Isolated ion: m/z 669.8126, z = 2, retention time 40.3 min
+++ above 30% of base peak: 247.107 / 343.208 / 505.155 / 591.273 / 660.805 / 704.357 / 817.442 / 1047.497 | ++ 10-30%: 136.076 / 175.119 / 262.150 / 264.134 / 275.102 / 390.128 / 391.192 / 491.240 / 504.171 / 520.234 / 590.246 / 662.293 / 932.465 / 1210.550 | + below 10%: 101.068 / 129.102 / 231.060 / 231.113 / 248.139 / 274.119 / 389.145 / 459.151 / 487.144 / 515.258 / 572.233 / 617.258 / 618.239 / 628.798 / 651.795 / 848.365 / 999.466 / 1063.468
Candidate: QYDDILAEESR, probability 0.99
Modifications: none
Formula: C56H87N15O23
Calculated mass: 1337.6099 Da
Precursor mass error: +0.5 ppm
Backbone bonds with an ion: 10 of 10
Protein match: Septin-type G domain-containing protein (SMACR_06002, A0A8S8ZEW2)
Protein positions: 110-120
Measured neutral mass: 1337.611 Da
Annotated peaks:
136.08,Y immonium
175.12,y1
231.06,internal DD
262.15,y2
264.13,a2
274.12,b2-H2O
275.10,b2-NH3
389.15,b3-H2O
390.13,b3-NH3
391.19,y3
504.17,b4-H2O
505.16,b4-NH3
520.23,y4
591.27,y5
617.26,b5-H2O
618.24,b5-NH3
660.81,parent-H2O++
704.36,y6
817.44,y7
932.47,y8
1047.50,y9
1210.55,y10

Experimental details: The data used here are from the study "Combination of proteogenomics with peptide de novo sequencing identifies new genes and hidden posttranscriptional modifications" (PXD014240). Derived from Sordaria macrospora. The sample: strain: R19027 (wild type); genotype: wild type; genome: PRJNA391581; material: mycelium; time: 7 days; medium: BMM liquid medium; method: trypsin digestion, pH 8. Digestion protease: trypsin.